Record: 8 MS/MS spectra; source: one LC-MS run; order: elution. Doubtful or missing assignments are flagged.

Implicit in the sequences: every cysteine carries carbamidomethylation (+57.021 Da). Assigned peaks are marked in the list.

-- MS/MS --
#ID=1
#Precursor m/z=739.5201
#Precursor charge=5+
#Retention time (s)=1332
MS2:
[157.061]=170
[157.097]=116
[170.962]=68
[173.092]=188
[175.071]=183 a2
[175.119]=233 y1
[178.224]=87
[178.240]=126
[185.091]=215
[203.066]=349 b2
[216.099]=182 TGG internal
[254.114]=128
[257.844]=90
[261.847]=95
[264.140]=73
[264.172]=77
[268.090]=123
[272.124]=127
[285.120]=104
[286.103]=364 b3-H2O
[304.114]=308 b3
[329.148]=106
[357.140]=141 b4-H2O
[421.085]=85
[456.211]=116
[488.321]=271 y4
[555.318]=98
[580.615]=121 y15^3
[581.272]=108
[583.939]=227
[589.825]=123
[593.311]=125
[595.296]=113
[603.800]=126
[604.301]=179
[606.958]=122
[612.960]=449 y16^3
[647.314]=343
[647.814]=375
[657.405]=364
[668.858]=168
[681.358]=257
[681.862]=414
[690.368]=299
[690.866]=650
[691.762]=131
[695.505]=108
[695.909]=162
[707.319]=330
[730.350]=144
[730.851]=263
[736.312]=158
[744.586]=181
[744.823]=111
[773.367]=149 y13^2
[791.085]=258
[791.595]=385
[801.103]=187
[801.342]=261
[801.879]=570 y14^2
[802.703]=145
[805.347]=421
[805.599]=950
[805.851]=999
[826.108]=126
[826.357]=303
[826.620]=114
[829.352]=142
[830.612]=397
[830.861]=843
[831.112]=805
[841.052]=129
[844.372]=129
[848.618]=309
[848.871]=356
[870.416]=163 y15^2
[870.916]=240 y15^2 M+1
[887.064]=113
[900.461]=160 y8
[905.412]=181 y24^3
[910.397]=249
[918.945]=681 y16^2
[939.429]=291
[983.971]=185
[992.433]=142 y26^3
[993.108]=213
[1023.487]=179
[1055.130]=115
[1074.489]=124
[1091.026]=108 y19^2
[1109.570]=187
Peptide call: SDTATGGECTGHDSHSQEPHGCSNQRPAEDLTVR (fairly high)

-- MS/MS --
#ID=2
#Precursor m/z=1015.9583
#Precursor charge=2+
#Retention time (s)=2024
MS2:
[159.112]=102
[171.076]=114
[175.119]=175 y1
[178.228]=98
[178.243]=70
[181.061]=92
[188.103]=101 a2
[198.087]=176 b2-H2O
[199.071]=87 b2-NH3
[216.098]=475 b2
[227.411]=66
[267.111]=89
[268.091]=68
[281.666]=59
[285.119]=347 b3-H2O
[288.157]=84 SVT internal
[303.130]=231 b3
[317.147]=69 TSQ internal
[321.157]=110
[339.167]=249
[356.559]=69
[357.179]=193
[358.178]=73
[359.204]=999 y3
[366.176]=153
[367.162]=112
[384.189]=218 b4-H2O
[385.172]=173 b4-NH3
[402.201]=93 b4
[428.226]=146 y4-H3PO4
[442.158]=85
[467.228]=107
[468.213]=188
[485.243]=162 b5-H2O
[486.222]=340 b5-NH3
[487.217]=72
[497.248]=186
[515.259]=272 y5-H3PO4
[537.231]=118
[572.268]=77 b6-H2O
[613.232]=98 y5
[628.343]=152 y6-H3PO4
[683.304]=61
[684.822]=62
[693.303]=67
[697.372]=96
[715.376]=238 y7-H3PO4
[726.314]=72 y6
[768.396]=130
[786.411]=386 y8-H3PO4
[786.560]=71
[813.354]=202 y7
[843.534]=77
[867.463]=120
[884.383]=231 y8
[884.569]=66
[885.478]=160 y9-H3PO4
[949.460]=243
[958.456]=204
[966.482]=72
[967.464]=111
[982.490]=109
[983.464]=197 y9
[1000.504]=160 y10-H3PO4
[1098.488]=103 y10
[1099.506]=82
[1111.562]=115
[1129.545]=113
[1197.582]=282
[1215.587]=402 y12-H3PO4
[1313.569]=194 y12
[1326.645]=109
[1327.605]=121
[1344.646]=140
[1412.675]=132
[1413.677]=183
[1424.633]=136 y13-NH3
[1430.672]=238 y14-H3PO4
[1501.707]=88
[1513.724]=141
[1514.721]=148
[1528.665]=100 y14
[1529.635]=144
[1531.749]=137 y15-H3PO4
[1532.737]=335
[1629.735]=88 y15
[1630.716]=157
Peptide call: QSSVTSQSQDVASLSS(ph)PSR (high)

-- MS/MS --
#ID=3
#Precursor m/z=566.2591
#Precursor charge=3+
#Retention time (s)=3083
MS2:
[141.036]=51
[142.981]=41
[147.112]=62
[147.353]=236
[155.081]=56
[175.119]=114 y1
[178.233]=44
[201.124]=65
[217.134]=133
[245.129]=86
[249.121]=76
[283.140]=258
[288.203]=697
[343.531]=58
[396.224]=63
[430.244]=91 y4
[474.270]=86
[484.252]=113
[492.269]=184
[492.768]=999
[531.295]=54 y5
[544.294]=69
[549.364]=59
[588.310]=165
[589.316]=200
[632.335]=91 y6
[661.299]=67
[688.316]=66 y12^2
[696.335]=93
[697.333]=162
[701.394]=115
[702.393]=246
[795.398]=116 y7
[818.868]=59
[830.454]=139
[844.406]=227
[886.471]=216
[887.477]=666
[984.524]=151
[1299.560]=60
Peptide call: SSFS(ph)TNVVYTTPGTR (very low); SSFST(ph)NVVYTTPGTR (very low); S(ph)SFSTNVVYTTPGTR (very low); SS(ph)FSTNVVYTTPGTR (very low)
Localization is not certain.
Probable second peptide in the scan: FPGQLNADLR, charge 2, m/z 565.80; its peaks: b2 = 245.129, y2 = 288.203, y4 = 474.270, y5 = 588.310, y6 = 701.394, y8 = 886.471

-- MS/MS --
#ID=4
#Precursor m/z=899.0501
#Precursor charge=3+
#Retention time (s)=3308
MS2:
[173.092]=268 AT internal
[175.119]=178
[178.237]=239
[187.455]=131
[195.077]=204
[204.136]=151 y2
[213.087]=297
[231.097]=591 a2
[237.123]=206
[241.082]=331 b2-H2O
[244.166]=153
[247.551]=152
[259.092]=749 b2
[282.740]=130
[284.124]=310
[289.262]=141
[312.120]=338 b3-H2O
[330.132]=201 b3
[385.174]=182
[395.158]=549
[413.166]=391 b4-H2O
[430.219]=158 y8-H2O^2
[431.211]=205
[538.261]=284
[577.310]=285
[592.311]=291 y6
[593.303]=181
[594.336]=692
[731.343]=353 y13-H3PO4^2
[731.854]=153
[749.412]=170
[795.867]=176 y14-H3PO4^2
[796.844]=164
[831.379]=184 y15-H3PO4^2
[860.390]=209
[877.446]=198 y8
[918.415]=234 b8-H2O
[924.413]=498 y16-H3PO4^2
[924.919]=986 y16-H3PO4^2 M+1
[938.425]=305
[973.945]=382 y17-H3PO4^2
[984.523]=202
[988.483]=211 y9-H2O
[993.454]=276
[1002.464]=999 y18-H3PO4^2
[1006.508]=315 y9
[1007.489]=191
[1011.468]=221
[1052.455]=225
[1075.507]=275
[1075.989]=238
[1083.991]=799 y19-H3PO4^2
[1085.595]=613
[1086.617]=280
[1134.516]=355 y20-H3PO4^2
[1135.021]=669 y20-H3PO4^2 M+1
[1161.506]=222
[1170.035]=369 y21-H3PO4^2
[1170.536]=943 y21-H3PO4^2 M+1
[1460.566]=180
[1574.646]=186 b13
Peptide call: EEATYGVWAERDS(ph)DEERPSFGGK (high)

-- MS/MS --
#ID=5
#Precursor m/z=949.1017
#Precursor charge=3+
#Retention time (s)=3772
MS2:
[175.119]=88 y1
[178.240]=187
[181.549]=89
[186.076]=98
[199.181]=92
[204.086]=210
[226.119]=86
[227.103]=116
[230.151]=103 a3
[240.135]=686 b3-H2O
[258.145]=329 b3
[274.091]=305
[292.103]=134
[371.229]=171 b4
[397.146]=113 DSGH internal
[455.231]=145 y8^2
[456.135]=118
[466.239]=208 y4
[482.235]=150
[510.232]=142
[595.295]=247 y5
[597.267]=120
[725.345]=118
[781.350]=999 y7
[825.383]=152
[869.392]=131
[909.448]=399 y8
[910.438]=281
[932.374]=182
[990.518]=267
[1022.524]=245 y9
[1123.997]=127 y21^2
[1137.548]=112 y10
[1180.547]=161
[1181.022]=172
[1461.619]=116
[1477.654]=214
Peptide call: GSIILDSGHLSTAS(ph)SSDDLKGEEGSFR (very low); GSIILDSGHLSTASS(ph)SDDLKGEEGSFR (very low); GSIILDSGHLSTASSS(ph)DDLKGEEGSFR (very low); GSIILDSGHLS(ph)TASSSDDLKGEEGSFR (very low)
Localization is not certain.

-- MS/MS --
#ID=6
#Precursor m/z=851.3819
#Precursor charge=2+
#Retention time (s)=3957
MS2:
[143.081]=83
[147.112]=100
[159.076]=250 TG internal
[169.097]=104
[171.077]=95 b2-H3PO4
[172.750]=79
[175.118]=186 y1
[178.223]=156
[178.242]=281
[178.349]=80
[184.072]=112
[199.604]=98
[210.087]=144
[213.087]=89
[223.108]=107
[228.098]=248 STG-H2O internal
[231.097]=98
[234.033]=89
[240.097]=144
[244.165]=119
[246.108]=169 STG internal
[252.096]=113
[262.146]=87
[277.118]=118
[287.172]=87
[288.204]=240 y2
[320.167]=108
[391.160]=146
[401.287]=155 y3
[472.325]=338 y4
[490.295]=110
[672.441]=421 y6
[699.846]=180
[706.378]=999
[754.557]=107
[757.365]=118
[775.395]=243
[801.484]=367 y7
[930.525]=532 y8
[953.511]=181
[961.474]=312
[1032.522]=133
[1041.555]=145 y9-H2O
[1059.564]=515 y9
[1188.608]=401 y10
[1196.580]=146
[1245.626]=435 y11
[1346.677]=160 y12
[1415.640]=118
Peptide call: TS(ph)STGEEEESLAILR (medium); T(ph)SSTGEEEESLAILR (very low); TSS(ph)TGEEEESLAILR (very low)
Localization is not certain.

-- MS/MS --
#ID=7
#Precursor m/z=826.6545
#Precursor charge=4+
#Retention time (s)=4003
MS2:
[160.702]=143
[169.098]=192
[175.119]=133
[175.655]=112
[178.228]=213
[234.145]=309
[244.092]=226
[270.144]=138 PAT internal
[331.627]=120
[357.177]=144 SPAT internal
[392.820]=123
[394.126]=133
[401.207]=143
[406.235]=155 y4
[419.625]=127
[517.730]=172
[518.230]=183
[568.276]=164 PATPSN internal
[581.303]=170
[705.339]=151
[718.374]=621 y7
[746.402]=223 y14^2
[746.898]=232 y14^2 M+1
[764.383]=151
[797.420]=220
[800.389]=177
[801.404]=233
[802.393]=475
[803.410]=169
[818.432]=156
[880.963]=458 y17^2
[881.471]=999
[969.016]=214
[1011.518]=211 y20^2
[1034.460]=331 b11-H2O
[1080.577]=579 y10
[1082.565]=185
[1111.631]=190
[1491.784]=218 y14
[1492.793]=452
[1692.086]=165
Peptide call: TAS(ph)PLSTAAATMVSSSPATPSNIPHKPSQSTAK (very low); TASPLS(ph)TAAATMVSSSPATPSNIPHKPSQSTAK (very low); TASPLST(ph)AAATMVSSSPATPSNIPHKPSQSTAK (very low)
Localization is not certain.

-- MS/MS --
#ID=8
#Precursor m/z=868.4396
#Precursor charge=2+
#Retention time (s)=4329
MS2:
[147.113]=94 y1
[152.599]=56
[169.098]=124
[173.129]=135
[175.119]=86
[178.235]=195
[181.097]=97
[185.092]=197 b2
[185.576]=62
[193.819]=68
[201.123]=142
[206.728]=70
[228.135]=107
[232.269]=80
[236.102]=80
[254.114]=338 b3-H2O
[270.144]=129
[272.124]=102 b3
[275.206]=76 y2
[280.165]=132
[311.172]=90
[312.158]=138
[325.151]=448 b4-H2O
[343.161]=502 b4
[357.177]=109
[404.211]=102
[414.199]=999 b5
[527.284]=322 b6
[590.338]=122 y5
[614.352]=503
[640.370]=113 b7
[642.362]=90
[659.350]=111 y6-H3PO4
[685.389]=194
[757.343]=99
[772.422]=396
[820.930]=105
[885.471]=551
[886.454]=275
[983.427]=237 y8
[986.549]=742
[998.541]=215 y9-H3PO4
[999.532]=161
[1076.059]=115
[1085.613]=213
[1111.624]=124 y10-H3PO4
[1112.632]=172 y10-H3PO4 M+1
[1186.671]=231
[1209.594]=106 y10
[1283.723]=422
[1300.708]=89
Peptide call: (ac)-AASAALILPES(ph)PSMKK (fairly high)

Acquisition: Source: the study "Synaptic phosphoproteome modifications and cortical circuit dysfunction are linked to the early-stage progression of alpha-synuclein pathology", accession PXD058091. Origin (species): Mus musculus. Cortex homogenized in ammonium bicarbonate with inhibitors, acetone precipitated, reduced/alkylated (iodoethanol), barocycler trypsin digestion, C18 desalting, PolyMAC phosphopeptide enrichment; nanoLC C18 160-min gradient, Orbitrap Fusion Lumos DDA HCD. Digestion enzyme: trypsin. Instrument = Orbitrap Fusion Lumos; fragmentation = HCD.